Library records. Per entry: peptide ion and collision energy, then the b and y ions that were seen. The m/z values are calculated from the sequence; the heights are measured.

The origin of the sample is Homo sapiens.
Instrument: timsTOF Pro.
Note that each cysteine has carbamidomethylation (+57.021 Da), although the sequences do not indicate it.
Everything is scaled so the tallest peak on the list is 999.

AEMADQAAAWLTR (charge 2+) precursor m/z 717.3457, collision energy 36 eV
276.167 291 y(2)
332.127 350 b(3)
389.251 190 y(3)
403.165 193 b(4)
518.192 278 b(5)
575.330 247 y(4)
646.250 165 b(6)
646.367 404 y(5)
717.287 155 b(7)
717.404 999 y(6)
788.324 26 b(8)
788.441 348 y(7)
916.500 227 y(8)
1031.527 345 y(9)
1102.564 237 y(10)
1233.604 270 y(11)

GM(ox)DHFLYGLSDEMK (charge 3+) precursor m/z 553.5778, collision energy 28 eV
407.196 537 y(3)
604.218 999 b(5)
609.255 655 y(5)
717.302 714 b(6)
722.339 655 y(6)
779.360 579 y(7)
937.387 84 b(8)
942.424 974 y(8)

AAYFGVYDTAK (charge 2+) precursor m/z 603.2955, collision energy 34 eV
218.150 366 y(2)
306.145 179 b(3)
319.198 303 y(3)
434.225 204 y(4)
453.213 154 b(4)
510.235 245 b(5)
597.288 176 y(5)
696.356 435 y(6)
753.378 999 y(7)
900.446 947 y(8)
1063.510 294 y(9)
1134.547 66 y(10)

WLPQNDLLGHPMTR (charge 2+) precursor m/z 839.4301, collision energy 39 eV
300.171 825 b(2)
397.223 861 b(3)
407.207 962 y(3)
504.260 999 y(4)
525.282 825 b(4)
641.319 403 y(5)
698.340 898 y(6)
754.352 541 b(6)
811.424 385 y(7)
867.436 578 b(7)
924.508 697 y(8)
1037.542 697 b(9)
1039.535 623 y(9)
1153.578 733 y(10)
1281.637 266 y(11)
1378.690 532 y(12)

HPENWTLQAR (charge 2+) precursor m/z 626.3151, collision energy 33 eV
588.346 982 y(5)
765.331 734 b(6)
774.426 999 y(6)
888.469 341 y(7)
1017.511 598 y(8)
1114.564 768 y(9)